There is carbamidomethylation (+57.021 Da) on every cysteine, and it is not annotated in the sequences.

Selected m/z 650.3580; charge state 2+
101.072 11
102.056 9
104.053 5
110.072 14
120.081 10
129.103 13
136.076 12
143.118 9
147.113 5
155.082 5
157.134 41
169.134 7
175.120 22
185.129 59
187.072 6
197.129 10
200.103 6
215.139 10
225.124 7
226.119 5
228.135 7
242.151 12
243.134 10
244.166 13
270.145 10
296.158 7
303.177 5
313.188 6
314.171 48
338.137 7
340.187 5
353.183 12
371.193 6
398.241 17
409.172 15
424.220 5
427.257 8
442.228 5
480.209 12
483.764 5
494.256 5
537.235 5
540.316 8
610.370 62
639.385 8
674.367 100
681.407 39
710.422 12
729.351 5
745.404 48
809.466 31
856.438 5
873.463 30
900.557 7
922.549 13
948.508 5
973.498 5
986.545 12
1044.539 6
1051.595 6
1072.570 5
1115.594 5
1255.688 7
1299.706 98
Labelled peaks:
| m/z | ion |
|---|---|
| 175.120 | y1 |
| 674.367 | y6 |
| 745.404 | y7 |
| 873.463 | y8 |
| 986.545 | y9 |
| 1115.594 | y10 |
| 185.129 | b2 |
| 314.171 | b3 |
| 427.257 | b4 |
| 610.370 | y6-CH4SO |
| 681.407 | y7-CH4SO |
| 809.466 | y8-CH4SO |
| 856.438 | y8-NH3 |
| 922.549 | y9-CH4SO |
| 1051.595 | y10-CH4SO |
| 296.158 | b3-H2O |
| 157.134 | a2 |
| 1299.706 | p |
| 226.119 | APG internal |
| 313.188 | LQA internal |
| 353.183 | ELQ-H2O internal |
| 371.193 | ELQ internal |
| 442.228 | ELQA internal |
| 101.072 | Imm-Q |
| 102.056 | Imm-E |
| 104.053 | Imm-M |
Possible sequences:
- ALELQAPGVM[Oxidation]VR - 98%
Modified residues: oxidation on M10; Calculated monoisotopic mass: 1298.7017 Da; Precursor error: -0.2 ppm; Intensity explained: 69%; Cleavages seen: 6 of 11; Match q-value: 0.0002; From protein: ATP synthase subunit alpha (atpA, A0ABY3Z0A8); Protein positions: 132-143; Organism: Streptomyces rimosus

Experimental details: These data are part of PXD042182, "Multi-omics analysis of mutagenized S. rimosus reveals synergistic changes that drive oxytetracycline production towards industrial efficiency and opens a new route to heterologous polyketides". The sample was taken from Streptomyces rimosus subsp. rimosus. Sample conditions: material: cells. Proteins were digested with trypsin. MS/MS acquired on Q Exactive HF. The software merged each recognised isotope cluster into one peak at charge 1.